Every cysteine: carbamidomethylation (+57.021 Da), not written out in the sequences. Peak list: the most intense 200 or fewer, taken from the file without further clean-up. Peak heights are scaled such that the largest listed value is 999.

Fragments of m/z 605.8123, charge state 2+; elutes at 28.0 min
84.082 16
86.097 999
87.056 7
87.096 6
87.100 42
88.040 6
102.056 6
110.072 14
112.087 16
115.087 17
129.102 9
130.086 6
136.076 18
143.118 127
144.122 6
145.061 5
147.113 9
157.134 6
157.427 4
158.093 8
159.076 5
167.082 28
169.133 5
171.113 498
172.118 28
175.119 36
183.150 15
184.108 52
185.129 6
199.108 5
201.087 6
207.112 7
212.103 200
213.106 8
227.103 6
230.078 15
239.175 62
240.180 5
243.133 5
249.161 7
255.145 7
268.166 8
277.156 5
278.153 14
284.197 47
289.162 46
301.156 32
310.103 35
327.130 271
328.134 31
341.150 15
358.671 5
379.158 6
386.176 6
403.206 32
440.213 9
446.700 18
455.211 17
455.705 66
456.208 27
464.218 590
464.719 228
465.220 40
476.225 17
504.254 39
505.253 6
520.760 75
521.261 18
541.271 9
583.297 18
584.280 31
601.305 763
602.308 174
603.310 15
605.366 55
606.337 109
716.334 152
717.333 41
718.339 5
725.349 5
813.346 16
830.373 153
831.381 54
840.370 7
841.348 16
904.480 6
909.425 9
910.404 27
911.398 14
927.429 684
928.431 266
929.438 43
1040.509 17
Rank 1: VAIPNDPTNGGR
Estimated confidence: confident, 99%
Mods: none
Formula: C50H83N17O18
Mass error: -0.1 ppm
Cleavages seen: 9 of 11
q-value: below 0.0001
Source protein: Lipoprotein, YaeC family (Pden_4308, A1BA28)
Residues: 128-139
Species: Paracoccus denitrificans
Precursor neutral mass: 1209.610 Da
Ion assignments:
imm L/I 86.097
imm N 87.056
imm L/I M+1 87.100
imm D 88.040
imm R-17 112.087
a2 143.118
a2 M+1 144.122
int. AI-28 157.134
y1-17 158.093
b2 171.113
b2 M+1 172.118
y1 175.119
int. PN-28 184.108
int. AI 185.129
int. PT 199.108
int. PN 212.103
int. PN M+1 213.106
int. ND 230.078
b3 284.197
y3 289.162
y6^2+ 301.156
int. PND 327.130
int. PND M+1 328.134
y7^2+ 358.671
y4-17 386.176
y4 403.206
int. IPND 440.213
y9-18^2+ 455.211
y9-17^2+ 455.705
y9-17^2+ M+1 456.208
y9^2+ 464.218
y9^2+ M+1 464.719
y9^2+ M+2 465.220
y5 504.254
y5 M+1 505.253
y10^2+ 520.760
y10^2+ M+1 521.261
y6-18 583.297
y6-17 584.280
y6 601.305
y6 M+1 602.308
y6 M+2 603.310
y7 716.334
y7 M+1 717.333
y7 M+2 718.339
y8-17 813.346
y8 830.373
y8 M+1 831.381
y9-18 909.425
y9-17 910.404
y9 927.429
y9 M+1 928.431
y9 M+2 929.438
y10 1040.509

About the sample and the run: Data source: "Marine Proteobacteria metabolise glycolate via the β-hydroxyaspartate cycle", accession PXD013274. Taxon: Paracoccus denitrificans PD1222. Protease for the digest: trypsin. Acquisition instrument: Q Exactive.